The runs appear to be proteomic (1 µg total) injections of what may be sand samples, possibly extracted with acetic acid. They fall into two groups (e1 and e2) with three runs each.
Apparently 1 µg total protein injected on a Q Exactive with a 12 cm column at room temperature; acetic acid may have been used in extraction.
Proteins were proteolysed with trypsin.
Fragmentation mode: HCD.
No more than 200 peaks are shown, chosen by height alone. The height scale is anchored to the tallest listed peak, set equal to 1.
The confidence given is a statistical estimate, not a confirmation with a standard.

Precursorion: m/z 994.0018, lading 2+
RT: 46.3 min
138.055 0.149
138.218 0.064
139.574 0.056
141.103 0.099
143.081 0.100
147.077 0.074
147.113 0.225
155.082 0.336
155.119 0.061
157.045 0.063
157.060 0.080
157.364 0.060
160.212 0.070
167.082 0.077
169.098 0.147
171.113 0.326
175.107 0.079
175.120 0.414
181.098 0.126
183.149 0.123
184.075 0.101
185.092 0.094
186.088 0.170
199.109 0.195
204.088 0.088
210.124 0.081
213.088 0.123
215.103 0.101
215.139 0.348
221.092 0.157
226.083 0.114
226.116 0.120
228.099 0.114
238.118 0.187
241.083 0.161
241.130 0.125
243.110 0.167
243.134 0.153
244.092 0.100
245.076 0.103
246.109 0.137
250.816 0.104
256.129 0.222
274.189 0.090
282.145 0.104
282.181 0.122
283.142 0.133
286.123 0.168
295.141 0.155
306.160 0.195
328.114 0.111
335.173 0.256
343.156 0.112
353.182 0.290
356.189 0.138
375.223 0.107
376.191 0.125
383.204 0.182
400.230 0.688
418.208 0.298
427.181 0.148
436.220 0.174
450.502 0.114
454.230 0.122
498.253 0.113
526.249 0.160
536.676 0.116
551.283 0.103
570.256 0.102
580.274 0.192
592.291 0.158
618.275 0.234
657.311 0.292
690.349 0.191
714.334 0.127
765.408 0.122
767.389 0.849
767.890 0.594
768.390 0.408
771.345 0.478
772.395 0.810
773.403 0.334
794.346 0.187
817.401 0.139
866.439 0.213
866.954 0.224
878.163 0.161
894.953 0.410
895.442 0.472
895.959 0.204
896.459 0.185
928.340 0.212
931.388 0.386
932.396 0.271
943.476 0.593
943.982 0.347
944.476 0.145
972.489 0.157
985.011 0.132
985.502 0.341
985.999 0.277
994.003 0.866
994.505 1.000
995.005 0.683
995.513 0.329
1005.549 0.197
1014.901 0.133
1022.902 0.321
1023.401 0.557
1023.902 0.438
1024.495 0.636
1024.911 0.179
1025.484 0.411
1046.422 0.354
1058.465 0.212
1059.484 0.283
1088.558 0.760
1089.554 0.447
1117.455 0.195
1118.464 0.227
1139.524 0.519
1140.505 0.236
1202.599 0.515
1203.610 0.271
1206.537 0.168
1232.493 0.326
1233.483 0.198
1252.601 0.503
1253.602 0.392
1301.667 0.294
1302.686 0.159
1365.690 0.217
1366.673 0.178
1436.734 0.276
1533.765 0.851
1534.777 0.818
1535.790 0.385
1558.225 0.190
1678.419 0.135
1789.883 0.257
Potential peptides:
- TPGPTPAIIDHDSTFYVR (0.99)
Elemental formula: C90H135N23O28
Theoretical neutral mass: 1985.9847 Da
Intensity explained: 44%
Bonds covered: 13 of 17
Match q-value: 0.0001
Observed mass: 1985.989 Da
Fragment ions:
171.113,a2
175.120,y1
181.098,b2-H2O
199.109,b2
238.118,b3-H2O
256.129,b3
274.189,y2
282.181,internal PAI
335.173,b4-H2O
353.182,b4
436.220,b5-H2O
454.230,b5
551.283,b6
570.256,y9^2
767.389,y13^2
767.890,y13^2 13C
768.390,y13^2 13C2
772.395,y6
773.403,y6 13C
866.439,y15^2
894.953,y16^2
943.476,y17^2
943.982,y17^2 13C
944.476,y17^2 13C2
985.011,precursor-H2O^2
985.502,precursor-NH3^2
985.999,precursor-NH3^2 13C
994.003,precursor^2
994.505,precursor^2 13C
995.005,precursor^2 13C2
995.513,precursor^2 13C3
1024.495,y8
1139.524,y9
1252.601,y10
1253.602,y10 13C
1365.690,y11
1436.734,y12
1533.765,y13
1534.777,y13 13C
1535.790,y13 13C2
Looks chimeric with: GAGMPGMFGGAPPSAGGGC(+57.02)EDADC(+57.02)GGPC(+57.02)PGAR [z=3] - b3 186.088, y4 400.230, y6 657.311, y7 714.334, y9 931.388, y10 1046.422, y11 1117.455